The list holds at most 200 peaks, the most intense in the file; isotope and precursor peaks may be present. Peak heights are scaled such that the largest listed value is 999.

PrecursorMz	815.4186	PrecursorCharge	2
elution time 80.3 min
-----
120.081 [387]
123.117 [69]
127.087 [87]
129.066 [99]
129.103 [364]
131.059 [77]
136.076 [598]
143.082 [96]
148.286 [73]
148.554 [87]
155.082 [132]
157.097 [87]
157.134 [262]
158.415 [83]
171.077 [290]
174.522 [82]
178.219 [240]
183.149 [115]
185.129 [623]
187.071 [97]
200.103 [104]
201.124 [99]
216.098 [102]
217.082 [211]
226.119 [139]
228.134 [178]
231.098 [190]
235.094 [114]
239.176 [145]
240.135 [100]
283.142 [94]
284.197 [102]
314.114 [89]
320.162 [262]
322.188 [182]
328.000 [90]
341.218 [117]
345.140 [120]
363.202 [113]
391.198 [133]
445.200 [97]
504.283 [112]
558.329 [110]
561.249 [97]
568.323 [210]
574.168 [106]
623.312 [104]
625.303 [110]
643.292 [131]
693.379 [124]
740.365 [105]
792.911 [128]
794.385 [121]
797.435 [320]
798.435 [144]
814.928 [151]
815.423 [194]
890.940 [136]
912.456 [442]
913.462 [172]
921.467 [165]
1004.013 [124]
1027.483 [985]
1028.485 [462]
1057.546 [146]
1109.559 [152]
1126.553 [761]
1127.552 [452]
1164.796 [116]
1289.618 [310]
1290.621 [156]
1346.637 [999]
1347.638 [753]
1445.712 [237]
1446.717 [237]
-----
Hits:
1. IAVGYVDDTQFVRF (prob. 0.99)
Modified residues: none | Chemical formula: C76H112N18O22 | Calculated monoisotopic mass: 1628.8199 Da | Share of listed intensity explained: 67% | Cleavages seen: 9 of 13 | From protein: HLA class I histocompatibility antigen, A alpha chain (HLA-A, P04439) | Taxon: Homo sapiens | Measured neutral mass: 1628.823 Da | Residues the ladder does not order: I1-A2, T9-Q10, F11-V12, R13-F14
Fragment ions: F immonium 120.08, int(VG-CO) 129.10, Y immonium 136.08, int(VG) 157.10, a2+ 157.13, b2+ 185.13, int(DT) 217.08, int(AVG) 228.13, b3+ 284.20, int(VGY) 320.16, y2+ 322.19, b4+ 341.22, int(DTQ) 345.14, int(AVGY) 391.20, b5+ 504.28, y4+ 568.32, y6+ 797.44, y6+ isotope 798.44, precursor++ 815.42, y7+ 912.46, y7+ isotope 913.46, y8+ 1027.48, y8+ isotope 1028.49, y9+ 1126.55, y9+ isotope 1127.55, y10+ 1289.62, y10+ isotope 1290.62, y11+ 1346.64, y11+ isotope 1347.64, y12+ 1445.71, y12+ isotope 1446.72

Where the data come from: The biological material was derived from Homo sapiens. Experimental condition: extract: HLA-I bound peptides (immunoprecipitation). These peptides were analyzed without prior protease digestion. Spectra from Orbitrap Fusion Lumos, fragmentation method HCD.